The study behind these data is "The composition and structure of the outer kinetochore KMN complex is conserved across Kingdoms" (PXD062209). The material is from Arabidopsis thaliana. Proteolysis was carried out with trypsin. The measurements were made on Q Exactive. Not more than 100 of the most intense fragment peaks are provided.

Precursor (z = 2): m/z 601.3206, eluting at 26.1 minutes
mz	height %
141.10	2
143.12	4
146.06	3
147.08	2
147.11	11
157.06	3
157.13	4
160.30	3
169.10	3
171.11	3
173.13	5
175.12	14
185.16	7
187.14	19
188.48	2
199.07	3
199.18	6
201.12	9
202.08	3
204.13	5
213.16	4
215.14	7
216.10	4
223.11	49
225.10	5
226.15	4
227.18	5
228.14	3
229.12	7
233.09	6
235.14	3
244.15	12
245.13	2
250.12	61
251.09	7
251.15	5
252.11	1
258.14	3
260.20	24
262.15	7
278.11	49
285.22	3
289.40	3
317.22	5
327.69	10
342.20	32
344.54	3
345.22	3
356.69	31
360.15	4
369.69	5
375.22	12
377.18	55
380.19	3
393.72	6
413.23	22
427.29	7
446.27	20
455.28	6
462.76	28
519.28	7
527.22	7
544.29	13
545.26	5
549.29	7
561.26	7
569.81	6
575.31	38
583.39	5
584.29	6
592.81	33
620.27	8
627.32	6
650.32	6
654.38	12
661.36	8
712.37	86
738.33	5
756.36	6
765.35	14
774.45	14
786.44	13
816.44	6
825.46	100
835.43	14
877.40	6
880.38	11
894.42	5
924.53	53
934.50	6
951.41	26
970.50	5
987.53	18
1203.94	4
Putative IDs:
- NYVLHEAISR (prob. 99%)
Elemental formula: C53H84N16O16; Monoisotopic mass: 1200.6251 Da; Error: +1.3 ppm; Explained intensity: 55%; Measured neutral mass: 1200.627 Da
What each peak is: 173.13 int IS-CO, 175.12 y1, 185.16 int VL-CO, 201.12 int IS, 213.16 int VL, 250.12 a2, 251.15 int LH, 262.15 y2, 278.11 b2, 356.69 y6++, 360.15 b3-NH3, 377.18 b3, 380.19 int LHE, 413.23 y7++, 446.27 y4, 462.76 y8++, 544.29 y9++, 575.31 y5, 592.81 prec-NH3++, 627.32 b5, 712.37 y6, 756.36 b6, 825.46 y7, 924.53 y8